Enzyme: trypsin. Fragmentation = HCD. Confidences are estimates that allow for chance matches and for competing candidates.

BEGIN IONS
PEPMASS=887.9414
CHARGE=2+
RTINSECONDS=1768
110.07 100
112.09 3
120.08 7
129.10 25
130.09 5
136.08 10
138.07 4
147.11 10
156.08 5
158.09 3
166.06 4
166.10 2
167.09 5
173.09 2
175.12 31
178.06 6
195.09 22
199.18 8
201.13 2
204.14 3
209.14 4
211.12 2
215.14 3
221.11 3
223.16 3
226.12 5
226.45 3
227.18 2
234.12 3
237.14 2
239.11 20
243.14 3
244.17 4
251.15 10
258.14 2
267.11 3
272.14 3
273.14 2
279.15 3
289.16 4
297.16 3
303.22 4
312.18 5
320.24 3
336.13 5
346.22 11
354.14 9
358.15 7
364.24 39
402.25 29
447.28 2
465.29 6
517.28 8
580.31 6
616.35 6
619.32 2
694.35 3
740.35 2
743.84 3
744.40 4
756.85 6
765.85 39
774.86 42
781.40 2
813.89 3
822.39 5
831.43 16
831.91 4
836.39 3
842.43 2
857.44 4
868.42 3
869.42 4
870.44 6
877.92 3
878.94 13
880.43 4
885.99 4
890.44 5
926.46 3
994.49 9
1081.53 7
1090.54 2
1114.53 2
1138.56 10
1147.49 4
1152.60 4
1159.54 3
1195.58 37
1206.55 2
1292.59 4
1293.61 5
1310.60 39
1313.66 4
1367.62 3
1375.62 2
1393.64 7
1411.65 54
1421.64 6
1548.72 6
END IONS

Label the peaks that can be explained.
110.07 H immonium, 1411.65 y13, 774.86 y14^2, 364.24 b3, 1310.60 y12, 765.85 y14-18^2, 1195.58 y11, 175.12 y1, 402.25 y3, 239.11 int(HT), 831.43 y7, 878.94 p-18^2, 346.22 b3-18, 251.15 int(LH), 1138.56 y10, 136.08 Y immonium, 994.49 y8, 517.28 y4, 199.18 a2, 1081.53 y9, 1393.64 y13-18, 616.35 y5, 1548.72 y14, 465.29 b4, 580.31 b5, 822.39 y15-18^2, 744.40 y6, 1292.59 y12-18, 289.16 y2, 112.09 R-17 immonium, 694.35 b7, 272.14 y2-17, 223.16 int(LH-28), 1159.54 b11, 221.11 int(HT-18), 158.09 y1-17, 211.12 int(HT-28), 227.18 b2, 447.28 b4-18, 619.32 b6-18

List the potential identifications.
{"LLHTDGGSYSQVDLNR": "99%"}

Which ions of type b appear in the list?
b2, b3, b4, b5, b7 and b11.

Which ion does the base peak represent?
The ion observed at m/z 110.07 is H immonium. It represents the immonium ion of histidine.

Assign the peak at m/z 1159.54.
m/z 1159.54 is b11: the first 11 residues (LLHTDGGSYSQ), charge 1+.

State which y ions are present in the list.
y1, y2, y3, y4, y5, y6, y7, y8, y9, y10, y11, y12, y13 and y14.